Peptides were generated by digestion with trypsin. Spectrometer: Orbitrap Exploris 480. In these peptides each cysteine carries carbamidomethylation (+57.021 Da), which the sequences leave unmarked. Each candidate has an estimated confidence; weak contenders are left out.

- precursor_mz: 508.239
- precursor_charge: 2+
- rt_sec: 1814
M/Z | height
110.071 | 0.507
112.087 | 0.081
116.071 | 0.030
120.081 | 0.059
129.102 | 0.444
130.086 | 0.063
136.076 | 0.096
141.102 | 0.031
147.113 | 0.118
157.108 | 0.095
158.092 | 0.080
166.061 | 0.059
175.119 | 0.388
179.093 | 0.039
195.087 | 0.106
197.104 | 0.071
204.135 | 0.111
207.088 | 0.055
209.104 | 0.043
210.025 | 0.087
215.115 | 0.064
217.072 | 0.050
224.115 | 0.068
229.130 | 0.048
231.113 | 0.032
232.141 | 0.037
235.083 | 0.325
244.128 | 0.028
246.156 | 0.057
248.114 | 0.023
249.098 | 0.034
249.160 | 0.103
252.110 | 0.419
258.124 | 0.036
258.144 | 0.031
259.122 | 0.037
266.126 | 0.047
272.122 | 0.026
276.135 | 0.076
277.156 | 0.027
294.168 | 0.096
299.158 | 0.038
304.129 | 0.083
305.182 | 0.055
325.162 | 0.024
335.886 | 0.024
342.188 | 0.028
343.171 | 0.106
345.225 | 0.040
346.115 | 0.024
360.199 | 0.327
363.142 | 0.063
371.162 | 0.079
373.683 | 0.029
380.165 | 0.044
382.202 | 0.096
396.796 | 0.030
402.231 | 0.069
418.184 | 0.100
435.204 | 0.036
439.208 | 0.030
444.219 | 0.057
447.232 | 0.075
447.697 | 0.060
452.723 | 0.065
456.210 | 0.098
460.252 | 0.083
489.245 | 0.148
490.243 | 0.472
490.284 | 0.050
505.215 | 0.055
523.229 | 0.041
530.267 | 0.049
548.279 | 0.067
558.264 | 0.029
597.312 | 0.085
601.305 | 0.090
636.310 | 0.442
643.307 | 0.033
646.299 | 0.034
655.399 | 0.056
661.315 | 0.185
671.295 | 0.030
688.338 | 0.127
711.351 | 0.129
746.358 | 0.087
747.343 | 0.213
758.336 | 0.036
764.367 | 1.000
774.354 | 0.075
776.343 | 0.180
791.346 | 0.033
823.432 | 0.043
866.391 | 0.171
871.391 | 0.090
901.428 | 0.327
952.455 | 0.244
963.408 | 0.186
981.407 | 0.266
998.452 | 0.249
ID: NHQEFNAR - 98%
Intensity explained: 47%
Bond coverage: 6 of 7
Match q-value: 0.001
Measured neutral mass: 1014.463 Da
Specificity: one end was not made by the enzyme
What each peak is:
- y1 +R, 175.119
- y2 +A, 246.156
- y3 +N, 360.199
- y5 +EF, 636.310
- y6 +Q, 764.367
- y7 +H, 901.428
- b2 +NH, 252.110
- b3 +Q, 380.165
- y1-H2O, 157.108
- y1-NH3, 158.092
- y2-NH3, 229.130
- y3-H2O, 342.188
- y3-NH3, 343.171
- y4-NH3, 490.243
- y6-H2O, 746.358
- y6-NH3, 747.343
- y6-H2O^2, 373.683
- b2-NH3, 235.083
- b3-NH3, 363.142
- a2, 224.115
- HQ internal, 266.126
- imm H, 110.071
- imm R-NH3, 112.087
- imm F, 120.081